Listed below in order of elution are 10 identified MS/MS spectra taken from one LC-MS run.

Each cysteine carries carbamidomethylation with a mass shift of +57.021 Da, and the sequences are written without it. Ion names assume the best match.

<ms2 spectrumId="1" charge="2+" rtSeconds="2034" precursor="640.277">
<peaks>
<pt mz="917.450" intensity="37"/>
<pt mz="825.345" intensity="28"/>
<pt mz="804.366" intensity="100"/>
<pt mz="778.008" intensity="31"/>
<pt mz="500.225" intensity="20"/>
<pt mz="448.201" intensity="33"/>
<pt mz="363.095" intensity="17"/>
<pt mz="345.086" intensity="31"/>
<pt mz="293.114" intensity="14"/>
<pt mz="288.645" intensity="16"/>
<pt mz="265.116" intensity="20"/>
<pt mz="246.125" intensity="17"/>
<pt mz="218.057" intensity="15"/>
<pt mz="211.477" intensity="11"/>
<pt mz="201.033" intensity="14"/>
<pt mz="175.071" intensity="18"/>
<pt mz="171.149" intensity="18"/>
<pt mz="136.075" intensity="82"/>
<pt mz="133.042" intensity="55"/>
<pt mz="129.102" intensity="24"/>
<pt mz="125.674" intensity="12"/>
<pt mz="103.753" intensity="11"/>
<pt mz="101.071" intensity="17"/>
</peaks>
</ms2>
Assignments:
448.201,y4
804.366,y7 +NLE
917.450,y8 +L
363.095,b3 +DSC
129.102,y1-H2O
345.086,b3-H2O
175.071,a2
133.042,immonium C(cam)
Hits:
1) DSCLNLEGEDK: fairly high, 90%
Bond coverage: 3 of 10

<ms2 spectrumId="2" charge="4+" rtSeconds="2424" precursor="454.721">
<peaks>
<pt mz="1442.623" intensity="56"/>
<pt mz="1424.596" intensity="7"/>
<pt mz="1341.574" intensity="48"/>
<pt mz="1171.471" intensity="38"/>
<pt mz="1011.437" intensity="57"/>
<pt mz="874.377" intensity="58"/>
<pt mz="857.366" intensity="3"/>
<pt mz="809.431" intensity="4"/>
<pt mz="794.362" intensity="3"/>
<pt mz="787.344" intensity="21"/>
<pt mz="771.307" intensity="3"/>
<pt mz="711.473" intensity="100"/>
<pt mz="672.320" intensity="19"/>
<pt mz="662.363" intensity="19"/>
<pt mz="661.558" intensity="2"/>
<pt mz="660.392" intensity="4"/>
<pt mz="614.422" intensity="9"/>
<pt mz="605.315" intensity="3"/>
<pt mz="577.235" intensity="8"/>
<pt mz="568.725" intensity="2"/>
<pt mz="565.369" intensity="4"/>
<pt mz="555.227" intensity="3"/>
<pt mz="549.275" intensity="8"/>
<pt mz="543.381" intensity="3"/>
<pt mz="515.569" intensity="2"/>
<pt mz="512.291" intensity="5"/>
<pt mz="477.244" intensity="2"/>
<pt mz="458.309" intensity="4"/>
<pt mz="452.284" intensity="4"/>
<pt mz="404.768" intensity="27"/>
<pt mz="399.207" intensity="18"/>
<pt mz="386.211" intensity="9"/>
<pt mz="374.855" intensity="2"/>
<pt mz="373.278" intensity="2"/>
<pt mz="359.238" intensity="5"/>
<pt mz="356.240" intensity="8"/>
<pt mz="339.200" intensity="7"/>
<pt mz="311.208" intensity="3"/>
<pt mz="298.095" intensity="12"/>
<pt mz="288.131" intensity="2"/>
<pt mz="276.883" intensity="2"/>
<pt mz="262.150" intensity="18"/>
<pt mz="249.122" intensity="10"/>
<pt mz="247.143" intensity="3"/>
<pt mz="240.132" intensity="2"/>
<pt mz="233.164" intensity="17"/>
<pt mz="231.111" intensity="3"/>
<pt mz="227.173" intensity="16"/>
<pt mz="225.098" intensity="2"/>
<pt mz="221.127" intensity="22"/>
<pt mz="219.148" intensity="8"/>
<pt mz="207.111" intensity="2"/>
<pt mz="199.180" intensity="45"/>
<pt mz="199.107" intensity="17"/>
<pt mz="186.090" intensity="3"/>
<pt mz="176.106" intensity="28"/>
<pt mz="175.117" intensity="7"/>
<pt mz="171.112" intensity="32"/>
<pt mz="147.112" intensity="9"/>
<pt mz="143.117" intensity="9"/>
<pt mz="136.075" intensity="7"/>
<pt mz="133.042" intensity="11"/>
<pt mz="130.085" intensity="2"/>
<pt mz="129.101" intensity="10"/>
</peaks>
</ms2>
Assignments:
175.117,y1 +R
262.150,y2 +S
399.207,y3 +H
512.291,y4 +L
672.320,y5 +C
787.344,y6 +D
874.377,y7 +S
1011.437,y8 +H
1171.471,y9 +C
1341.574,y11 +GL
1442.623,y12 +T
227.173,b2 +IL
577.235,y9-H2O++
1424.596,y12-H2O
199.180,a2
143.117,internal GL-CO
171.112,internal GL
221.127,internal FT-CO
225.098,internal HS
231.111,internal FT-H2O
249.122,internal FT
298.095,internal CH
133.042,immonium C(cam)
Hits:
1) ILFTGLCHSDCLHSR: high, 99%
Bond coverage: 12 of 14

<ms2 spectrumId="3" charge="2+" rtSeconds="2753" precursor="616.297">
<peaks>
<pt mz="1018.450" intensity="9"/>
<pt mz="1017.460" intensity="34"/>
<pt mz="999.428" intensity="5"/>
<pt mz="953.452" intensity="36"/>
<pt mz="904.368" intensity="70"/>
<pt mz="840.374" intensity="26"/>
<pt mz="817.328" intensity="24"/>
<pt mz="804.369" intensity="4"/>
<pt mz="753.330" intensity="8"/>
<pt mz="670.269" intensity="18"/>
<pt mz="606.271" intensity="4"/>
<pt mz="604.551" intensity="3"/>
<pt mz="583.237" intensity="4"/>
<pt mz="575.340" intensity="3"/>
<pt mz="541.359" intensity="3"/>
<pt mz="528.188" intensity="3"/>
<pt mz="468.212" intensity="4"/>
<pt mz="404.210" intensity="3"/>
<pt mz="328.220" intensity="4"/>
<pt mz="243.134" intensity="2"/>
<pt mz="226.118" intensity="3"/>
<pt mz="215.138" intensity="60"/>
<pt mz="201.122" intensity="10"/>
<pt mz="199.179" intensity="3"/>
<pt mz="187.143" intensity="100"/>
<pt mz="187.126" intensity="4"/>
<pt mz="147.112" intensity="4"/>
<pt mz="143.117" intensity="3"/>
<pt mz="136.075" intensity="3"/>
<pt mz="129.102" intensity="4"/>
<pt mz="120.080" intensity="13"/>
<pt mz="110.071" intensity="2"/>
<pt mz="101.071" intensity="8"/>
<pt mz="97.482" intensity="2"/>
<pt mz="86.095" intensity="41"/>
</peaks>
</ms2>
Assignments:
147.112,y1 +K
468.212,y4 +M[Oxidation]SS
583.237,y5 +D
670.269,y6 +S
817.328,y7 +F
904.368,y8 +S
1017.460,y9 +L
215.138,b2 +TL
328.220,b3 +L
129.102,y1-H2O
404.210,y4-CH4SO
606.271,y6-CH4SO
840.374,y8-CH4SO
953.452,y9-CH4SO
999.428,y9-H2O
187.143,a2
201.122,internal LS
86.095,immonium L/I
120.080,immonium F
Hits:
1) TLLSFSDM[Oxidation]SSK: high, 99%
Bond coverage: 7 of 10

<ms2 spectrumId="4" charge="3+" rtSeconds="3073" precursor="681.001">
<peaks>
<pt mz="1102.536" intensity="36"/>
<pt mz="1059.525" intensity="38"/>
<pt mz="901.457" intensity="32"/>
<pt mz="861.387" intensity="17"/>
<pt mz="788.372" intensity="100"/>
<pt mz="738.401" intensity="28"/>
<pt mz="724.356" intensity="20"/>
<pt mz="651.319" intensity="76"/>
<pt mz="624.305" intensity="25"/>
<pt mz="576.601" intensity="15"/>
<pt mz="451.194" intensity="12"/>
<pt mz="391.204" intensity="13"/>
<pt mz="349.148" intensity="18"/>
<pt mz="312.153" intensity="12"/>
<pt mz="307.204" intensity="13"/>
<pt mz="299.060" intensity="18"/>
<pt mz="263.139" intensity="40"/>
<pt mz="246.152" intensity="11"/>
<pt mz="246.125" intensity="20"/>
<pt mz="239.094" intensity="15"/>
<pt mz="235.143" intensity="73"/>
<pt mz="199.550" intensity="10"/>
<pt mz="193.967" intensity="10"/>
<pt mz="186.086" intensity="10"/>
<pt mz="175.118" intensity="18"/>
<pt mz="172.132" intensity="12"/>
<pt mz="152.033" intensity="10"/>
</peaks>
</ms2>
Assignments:
175.118,y1 +R
651.319,y5
788.372,y6 +H
901.457,y7 +L
1102.536,y9 +SN
263.139,b2 +VY
235.143,a2
186.086,internal GQ
349.148,internal YGQ
Hits:
1) VYGQFASSVSNLHFNSQR: fairly high, 90%
Bond coverage: 6 of 17

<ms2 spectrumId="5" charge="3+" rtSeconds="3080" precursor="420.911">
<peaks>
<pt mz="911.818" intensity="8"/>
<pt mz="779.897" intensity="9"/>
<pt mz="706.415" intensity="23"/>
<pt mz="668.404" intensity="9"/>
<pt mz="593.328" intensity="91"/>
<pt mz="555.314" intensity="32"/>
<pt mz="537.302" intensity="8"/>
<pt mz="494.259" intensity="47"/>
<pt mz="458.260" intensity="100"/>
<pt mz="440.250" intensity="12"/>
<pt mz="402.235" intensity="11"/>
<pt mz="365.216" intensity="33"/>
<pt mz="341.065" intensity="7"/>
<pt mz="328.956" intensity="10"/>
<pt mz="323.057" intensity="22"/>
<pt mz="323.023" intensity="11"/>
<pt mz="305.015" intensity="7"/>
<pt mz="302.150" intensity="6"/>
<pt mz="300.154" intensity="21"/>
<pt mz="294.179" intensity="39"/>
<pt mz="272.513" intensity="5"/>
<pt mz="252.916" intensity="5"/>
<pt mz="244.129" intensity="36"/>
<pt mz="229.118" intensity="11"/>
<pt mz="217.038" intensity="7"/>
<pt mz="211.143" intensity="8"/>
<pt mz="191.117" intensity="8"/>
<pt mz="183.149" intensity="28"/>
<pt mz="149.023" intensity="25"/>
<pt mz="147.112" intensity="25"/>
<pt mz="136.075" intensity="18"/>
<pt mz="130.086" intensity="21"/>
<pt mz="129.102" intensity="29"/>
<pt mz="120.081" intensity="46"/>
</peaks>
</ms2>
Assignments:
147.112,y1 +K
294.179,y2 +F
365.216,y3 +A
494.259,y4 +E
593.328,y5 +V
706.415,y6 +I
402.235,y7++ +P
244.129,b2 +KD
458.260,b4 +TI
555.314,b5 +P
668.404,b6 +I
129.102,y1-H2O
130.086,y1-NH3
440.250,b4-H2O
537.302,b5-H2O
183.149,internal IP-CO
211.143,internal IP
229.118,internal VE
300.154,internal VEA
120.081,immonium F
Hits:
1) KDTIPIVEAFK: high, 99%
Bond coverage: 8 of 10

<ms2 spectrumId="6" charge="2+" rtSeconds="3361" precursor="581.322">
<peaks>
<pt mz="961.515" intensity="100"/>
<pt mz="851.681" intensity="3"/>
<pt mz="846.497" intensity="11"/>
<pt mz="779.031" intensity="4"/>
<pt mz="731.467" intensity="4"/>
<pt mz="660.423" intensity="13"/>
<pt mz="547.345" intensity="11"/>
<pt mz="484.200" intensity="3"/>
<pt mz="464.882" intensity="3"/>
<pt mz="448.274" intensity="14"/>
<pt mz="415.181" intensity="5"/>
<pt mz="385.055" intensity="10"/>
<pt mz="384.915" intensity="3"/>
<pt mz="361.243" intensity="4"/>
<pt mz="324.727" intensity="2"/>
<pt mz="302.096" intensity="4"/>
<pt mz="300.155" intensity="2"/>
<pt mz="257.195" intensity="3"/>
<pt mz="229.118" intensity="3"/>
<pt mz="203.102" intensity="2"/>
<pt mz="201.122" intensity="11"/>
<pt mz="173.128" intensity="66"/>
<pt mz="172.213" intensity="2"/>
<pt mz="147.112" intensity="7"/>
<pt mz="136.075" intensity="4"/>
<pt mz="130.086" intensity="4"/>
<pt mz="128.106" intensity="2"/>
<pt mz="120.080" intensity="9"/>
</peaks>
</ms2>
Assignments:
147.112,y1 +K
361.243,y3 +TI
448.274,y4 +S
547.345,y5 +V
660.423,y6 +L
731.467,y7 +A
846.497,y8 +D
961.515,y9 +D
201.122,b2 +SI
130.086,y1-NH3
484.200,b5-H2O
173.128,a2
229.118,internal ID
300.155,internal DAL
302.096,internal DDA
415.181,internal IDDA
Hits:
1) SIDDALVSTIK: high, 99%
Bond coverage: 8 of 10

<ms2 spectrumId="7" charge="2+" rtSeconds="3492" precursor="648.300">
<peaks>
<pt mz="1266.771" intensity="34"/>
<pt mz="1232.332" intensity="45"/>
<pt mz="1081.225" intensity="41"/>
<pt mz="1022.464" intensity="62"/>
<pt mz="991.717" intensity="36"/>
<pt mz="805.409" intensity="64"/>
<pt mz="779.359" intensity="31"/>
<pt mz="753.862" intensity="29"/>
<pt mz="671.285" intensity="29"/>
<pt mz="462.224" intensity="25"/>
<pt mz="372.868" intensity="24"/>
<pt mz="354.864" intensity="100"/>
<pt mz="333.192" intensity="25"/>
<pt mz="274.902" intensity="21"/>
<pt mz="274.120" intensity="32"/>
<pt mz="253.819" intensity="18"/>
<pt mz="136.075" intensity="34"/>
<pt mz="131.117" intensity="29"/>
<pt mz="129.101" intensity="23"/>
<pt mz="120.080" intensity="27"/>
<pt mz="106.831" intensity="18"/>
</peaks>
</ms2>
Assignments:
333.192,y2 +WK
805.409,y6
1022.464,y8 +GC
274.120,b2 +IC
129.101,y1-H2O
120.080,immonium F
Hits:
1) ICGCPVFEWK: fairly high, 90%
Bond coverage: 3 of 9

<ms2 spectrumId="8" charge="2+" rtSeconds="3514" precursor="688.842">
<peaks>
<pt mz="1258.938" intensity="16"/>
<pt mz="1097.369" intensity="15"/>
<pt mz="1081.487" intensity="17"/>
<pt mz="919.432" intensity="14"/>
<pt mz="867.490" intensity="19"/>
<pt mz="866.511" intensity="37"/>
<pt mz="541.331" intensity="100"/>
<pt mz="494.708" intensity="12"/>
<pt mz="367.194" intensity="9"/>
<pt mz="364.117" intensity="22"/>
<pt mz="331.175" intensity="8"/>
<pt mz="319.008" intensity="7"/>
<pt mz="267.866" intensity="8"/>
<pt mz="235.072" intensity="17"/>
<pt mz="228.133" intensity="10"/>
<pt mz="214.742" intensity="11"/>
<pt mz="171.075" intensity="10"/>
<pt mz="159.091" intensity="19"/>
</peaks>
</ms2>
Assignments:
541.331,y5
866.511,y8 +PLD
235.072,b2 +M[Oxidation]S
364.117,b3 +E
171.075,b2-CH4SO
Hits:
1) M[Oxidation]SEFPLDPPLSK: fairly high, 90%
Bond coverage: 4 of 11

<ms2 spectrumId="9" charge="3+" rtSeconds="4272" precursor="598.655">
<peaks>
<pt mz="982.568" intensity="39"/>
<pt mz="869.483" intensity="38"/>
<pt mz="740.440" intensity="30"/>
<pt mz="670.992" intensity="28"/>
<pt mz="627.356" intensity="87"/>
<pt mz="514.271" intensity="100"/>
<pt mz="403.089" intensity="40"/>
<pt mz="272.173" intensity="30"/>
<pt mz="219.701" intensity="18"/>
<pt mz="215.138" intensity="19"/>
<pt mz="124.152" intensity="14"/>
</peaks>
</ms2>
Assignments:
272.173,y2 +PR
514.271,y4 +NQ
627.356,y5 +L
740.440,y6 +L
869.483,y7 +E
982.568,y8 +L
215.138,a2
Hits:
1) EINAANQALELLNQPR: fairly high, 90%
Bond coverage: 6 of 15

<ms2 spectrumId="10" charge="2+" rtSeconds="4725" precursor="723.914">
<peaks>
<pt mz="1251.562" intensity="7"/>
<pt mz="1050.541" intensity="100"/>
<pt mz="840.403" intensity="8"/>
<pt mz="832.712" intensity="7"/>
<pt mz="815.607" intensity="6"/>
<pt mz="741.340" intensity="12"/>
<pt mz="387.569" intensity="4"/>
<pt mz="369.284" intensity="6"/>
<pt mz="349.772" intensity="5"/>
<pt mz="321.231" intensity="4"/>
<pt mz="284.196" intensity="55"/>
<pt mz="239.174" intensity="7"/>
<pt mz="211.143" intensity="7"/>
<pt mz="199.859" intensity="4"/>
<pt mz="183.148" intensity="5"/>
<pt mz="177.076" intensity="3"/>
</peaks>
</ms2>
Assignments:
741.340,y7
840.403,y8 +V
1050.541,y10 +PL
284.196,b3 +LGL
183.148,internal IP-CO
211.143,internal IP
Hits:
1) LGLIPLVSYAADSK: fairly high, 90%
Bond coverage: 4 of 13

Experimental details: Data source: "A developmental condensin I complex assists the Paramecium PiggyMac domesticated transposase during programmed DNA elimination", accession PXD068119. Sampled organism(s): Paramecium tetraurelia. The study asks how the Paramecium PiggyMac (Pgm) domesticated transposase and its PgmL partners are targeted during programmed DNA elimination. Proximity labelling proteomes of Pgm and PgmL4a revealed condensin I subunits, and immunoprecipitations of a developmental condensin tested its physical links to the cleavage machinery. Digestion enzyme: trypsin. Instrument used: timsTOF Pro 2.